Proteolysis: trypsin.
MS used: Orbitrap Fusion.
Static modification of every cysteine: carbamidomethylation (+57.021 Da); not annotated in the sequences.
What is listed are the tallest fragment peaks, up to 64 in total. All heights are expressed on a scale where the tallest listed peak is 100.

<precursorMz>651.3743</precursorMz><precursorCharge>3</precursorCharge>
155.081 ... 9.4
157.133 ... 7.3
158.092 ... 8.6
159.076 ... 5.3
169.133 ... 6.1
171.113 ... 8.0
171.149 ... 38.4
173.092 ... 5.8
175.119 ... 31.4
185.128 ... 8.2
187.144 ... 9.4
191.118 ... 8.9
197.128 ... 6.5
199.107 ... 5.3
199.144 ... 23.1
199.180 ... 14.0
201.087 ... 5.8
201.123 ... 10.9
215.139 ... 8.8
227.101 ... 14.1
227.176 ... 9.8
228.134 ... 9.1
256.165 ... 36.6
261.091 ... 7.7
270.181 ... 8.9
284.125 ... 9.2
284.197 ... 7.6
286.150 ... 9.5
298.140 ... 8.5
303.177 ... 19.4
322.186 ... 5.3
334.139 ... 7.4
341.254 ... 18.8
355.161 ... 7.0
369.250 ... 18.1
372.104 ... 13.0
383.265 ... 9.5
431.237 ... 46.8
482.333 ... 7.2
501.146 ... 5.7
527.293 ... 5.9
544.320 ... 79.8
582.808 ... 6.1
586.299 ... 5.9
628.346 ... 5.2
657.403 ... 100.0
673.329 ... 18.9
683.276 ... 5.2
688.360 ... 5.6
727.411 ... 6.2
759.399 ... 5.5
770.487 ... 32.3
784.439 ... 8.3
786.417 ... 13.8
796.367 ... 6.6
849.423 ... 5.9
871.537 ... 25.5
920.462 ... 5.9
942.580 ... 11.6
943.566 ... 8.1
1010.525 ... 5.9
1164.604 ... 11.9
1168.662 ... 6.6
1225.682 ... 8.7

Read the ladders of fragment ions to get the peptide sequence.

The precursor is at m/z 651.3743, its charge is 3+, and its neutral mass is 1951.101 Da.

Take water plus a proton (19.018) as the start and read the y series from the C-terminus:
y1 175.119: +156.101 = R
y2 303.177: +128.058 = Q
y3 431.237: +128.060 = Q
y4 544.320: +113.083 = L/I
y5 657.403: +113.083 = L/I
y6 770.487: +113.084 = L/I
y7 871.537: +101.050 = T
y8 942.580: +71.043 = A
y10 1168.662: +226.082 = possibly E + P
y11 1225.682: +57.020 = G
Step from the final y ion to the whole peptide (MH+): 726.43 = residues left unassigned

The b series goes from the N-terminus, and its starting value is a proton (1.007):
b2 199.144: +198.137 = perhaps V + V
b3 256.165: +57.021 = G
b4 369.250: +113.085 = L/I
b5 482.333: +113.083 = L/I
b(n) 727.411: +245.078 = possibly M + N
b(n) 784.439: +57.028 = G
b(n) 1010.525: +226.086 = possibly E + P

What the steps support is (198.137 Da)GLL(245.078 Da)G(226.086 Da)ATLLLQQR; they leave the rest open. L stands for leucine or isoleucine, which have the same mass.

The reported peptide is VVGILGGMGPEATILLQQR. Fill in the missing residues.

- VV: calculated 198.137, observed 198.137
- GGM: calculated 245.083, observed 245.078
- PE: calculated 226.095, observed 226.086
Calculated mass 1951.092 Da; observed 1951.101 Da.

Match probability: 0.99
Fragment matches: internal GP 155.08; y1-NH3 158.09; internal GI 171.11; a2 171.15; internal AT 173.09; y1 175.12; internal TI-CO 187.14; internal TI-H2O 197.13; internal PE-CO 199.11; b2 199.14; internal IL-CO 199.18; internal EA 201.09; internal TI 215.14; internal PE 227.10; internal IL 227.18; internal LGG 228.13; b3 256.17; internal VGI 270.18; internal GPE 284.13; internal GIL 284.20; y2-NH3 286.15; internal PEA 298.14; y2 303.18; a4 341.25; internal GPEA 355.16; b4 369.25; internal VGIL 383.27; y3 431.24; b5 482.33; y4-NH3 527.29; y4 544.32; y5 657.40; b8 727.41; y6 770.49; b9 784.44; y7 871.54; y8 942.58; b11 1010.53; b13-H2O 1164.60; y10 1168.66; y11 1225.68